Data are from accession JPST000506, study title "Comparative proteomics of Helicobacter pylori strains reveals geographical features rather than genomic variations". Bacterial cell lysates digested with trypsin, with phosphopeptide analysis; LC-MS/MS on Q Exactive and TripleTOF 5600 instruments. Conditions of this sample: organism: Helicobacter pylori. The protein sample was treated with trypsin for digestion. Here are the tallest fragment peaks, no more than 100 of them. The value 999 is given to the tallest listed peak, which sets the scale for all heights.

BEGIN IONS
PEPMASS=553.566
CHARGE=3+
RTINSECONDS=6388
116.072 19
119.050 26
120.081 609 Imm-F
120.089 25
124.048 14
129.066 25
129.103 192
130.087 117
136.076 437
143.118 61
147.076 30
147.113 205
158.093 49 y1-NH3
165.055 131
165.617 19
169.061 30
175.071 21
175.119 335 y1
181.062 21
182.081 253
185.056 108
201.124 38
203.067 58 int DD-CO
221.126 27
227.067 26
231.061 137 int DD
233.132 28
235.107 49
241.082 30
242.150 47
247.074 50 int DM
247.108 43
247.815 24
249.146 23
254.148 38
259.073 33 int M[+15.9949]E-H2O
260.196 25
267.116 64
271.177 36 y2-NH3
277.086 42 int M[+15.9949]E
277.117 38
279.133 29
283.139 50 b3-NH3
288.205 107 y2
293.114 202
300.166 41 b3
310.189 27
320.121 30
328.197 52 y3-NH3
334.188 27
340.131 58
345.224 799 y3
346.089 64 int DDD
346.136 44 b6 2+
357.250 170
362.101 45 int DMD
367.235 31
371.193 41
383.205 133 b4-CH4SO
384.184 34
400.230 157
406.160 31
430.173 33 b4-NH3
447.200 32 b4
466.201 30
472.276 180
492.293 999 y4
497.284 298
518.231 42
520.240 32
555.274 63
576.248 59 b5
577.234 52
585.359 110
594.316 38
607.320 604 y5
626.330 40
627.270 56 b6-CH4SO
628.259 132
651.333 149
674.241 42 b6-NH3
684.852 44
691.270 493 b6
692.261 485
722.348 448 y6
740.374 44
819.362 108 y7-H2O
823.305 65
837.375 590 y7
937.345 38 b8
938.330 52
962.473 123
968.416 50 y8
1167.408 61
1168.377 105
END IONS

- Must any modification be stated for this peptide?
  Yes, report oxidation on M4.

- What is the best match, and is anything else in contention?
  1. KGNM[+15.9949]EDMDDDFGLR: almost certain, 99%